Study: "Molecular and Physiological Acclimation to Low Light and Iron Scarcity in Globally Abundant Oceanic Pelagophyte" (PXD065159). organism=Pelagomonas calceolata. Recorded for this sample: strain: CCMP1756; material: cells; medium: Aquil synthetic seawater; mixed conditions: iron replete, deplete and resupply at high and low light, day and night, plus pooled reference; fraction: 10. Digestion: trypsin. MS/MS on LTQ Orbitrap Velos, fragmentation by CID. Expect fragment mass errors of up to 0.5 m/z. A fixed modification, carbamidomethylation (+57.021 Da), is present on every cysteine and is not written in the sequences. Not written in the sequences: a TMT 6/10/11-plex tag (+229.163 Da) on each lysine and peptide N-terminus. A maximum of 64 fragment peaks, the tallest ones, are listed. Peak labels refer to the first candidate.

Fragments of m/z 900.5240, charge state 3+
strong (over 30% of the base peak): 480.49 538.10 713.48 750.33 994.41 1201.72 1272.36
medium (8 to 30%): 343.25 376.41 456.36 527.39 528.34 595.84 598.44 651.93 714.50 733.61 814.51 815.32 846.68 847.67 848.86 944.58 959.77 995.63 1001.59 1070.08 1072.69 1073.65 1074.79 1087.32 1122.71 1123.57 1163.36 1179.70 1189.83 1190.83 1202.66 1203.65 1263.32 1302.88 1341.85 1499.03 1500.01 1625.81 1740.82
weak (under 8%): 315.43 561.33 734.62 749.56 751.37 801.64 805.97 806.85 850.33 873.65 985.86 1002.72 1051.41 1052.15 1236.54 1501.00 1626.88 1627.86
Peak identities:
| m/z | ion |
|---|---|
| 376.41 | y1+ |
| 733.61 | y2+ |
| 846.68 | y3+ |
| 959.77 | y4+ |
| 480.49 | y4++ |
| 1074.79 | y5+ |
| 538.10 | y5++ |
| 1189.83 | y6+ |
| 1302.88 | y7+ |
| 651.93 | y7++ |
| 1499.03 | y9+ |
| 750.33 | y9++ |
| 814.51 | y10++ |
| 850.33 | y11++ |
| 994.41 | y14++ |
| 1087.32 | y16++ |
| 1122.71 | y17++ |
| 343.25 | b1+ |
| 456.36 | b2+ |
| 527.39 | b3+ |
| 598.44 | b4+ |
| 713.48 | b5+ |
| 873.65 | b6+ |
| 944.58 | b7+ |
| 1001.59 | b8+ |
| 1072.69 | b9+ |
| 1201.72 | b10+ |
| 1625.81 | b14+ |
| 1740.82 | b15+ |
| 315.43 | a1+ |
| 528.34 | b3+ iso1 |
| 714.50 | b5+ iso1 |
| 734.62 | y2+ iso1 |
| 847.67 | y3+ iso1 |
| 1002.72 | b8+ iso1 |
| 1073.65 | b9+ iso1 |
| 1190.83 | y6+ iso1 |
| 1202.66 | b10+ iso1 |
| 1500.01 | y9+ iso1 |
| 1626.88 | b14+ iso1 |
What it could be:
1) IIAADCAGAEPVIDDIIKK (confidence 99%)
Monoisotopic mass: 2698.5548 Da
Precursor mass error: -1.7 ppm
Matched intensity: 71%
Backbone bonds with an ion: 17 of 18
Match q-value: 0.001
Stretches of unproven order: P11-V12